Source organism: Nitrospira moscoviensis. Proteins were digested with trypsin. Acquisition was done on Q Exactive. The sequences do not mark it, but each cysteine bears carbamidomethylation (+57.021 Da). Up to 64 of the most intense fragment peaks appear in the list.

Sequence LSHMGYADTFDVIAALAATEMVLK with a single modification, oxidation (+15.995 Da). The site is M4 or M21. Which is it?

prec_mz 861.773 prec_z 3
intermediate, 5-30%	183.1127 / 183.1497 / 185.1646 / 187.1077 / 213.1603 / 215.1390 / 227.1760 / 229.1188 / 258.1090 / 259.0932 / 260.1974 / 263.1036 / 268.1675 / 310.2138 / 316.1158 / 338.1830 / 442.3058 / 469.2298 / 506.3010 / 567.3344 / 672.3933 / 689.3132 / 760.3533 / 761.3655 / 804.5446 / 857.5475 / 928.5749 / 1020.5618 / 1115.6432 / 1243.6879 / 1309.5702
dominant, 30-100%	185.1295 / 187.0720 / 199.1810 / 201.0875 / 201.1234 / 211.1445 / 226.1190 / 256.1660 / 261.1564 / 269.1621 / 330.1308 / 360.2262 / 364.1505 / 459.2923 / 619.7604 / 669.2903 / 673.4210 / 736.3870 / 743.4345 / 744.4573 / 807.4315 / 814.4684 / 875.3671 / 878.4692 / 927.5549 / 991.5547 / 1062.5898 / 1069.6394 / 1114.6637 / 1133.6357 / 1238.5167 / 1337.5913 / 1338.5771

A fit to y7 at 807.4315, y8 at 878.4692 and b11 at 1238.5167 is obtained with M21 and not with M4. The modification sits at M21, so the peptide is LSHMGYADTFDVIAALAATEM(ox)VLK.

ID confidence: very high, 99%
Matched peaks: 1238.5167 [b11], 878.4692 [y8], 807.4315 [y7], 1337.5913 [b12], 619.7604 [b11²⁺], 814.4684 [y8-CH4SO], 743.4345 [y7-CH4SO], 1133.6357 [y11], 201.1234 [b2], 1062.5898 [y10], 736.3870 [y6], 256.1660 [int IAA], 364.1505 [int DTF], 669.2903 [b12²⁺], 991.5547 [y9], 875.3671 [b8], 927.5549 [y9-CH4SO], 260.1974 [y2], 689.3132 [b6], 672.3933 [y6-CH4SO], 761.3655 [b14²⁺], 506.3010 [y4], 442.3058 [y4-CH4SO], 760.3533 [b7], 469.2298 [b4], 183.1127 [b2-H2O], 338.1830 [b3]